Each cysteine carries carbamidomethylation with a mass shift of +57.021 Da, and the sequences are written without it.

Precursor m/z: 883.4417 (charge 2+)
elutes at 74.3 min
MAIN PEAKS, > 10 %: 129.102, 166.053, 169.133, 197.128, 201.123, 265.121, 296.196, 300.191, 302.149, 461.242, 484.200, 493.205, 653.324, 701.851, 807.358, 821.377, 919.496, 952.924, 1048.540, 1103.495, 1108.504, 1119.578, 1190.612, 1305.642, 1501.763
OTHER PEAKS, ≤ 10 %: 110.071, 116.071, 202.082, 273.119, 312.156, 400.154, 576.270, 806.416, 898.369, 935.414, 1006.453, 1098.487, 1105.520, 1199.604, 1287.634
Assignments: 166.053 (y1 +M(+15.99)) | 265.121 (y2 +V) | 461.242 (y4 +PV) | 576.270 (y5 +D) | 201.123 (b2 +SL) | 300.191 (b3 +V) | 806.416 (b8) | 919.496 (b9 +L) | 1048.540 (b10 +E) | 1119.578 (b11 +A) | 1190.612 (b12 +A) | 1305.642 (b13 +D) | 653.324 (b13²⁺) | 701.851 (b14²⁺ +P) | 1501.763 (b15 +V) | 1287.634 (b13-H2O) | 169.133 (internal PV-CO) | 197.128 (internal PV) | 296.196 (internal PVV) | 312.156 (internal DPV) | 110.071 (imm(H))
Best candidate: SLVANPSHLEAADPVVM(+15.99) - 0.99
Formula: C76H124N20O26S; Precursor error: -1.6 ppm; Share of listed intensity explained: 71%; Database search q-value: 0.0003; From protein: 2-oxoglutarate dehydrogenase complex component E1 (OGDH, Q02218); Measured neutral mass: 1764.869 Da

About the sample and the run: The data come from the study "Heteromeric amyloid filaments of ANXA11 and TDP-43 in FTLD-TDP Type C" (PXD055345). Species sampled: Homo sapiens. Experimental condition: material: prefrontal cortex, sarkosyl-insoluble filament extract; clinical group: FTLD-TDP type C; extract: sarkosyl-insoluble, chymotrypsin digest; fraction: 2. Cleavage enzyme: chymotrypsin. Setup: Q Exactive Plus, HCD.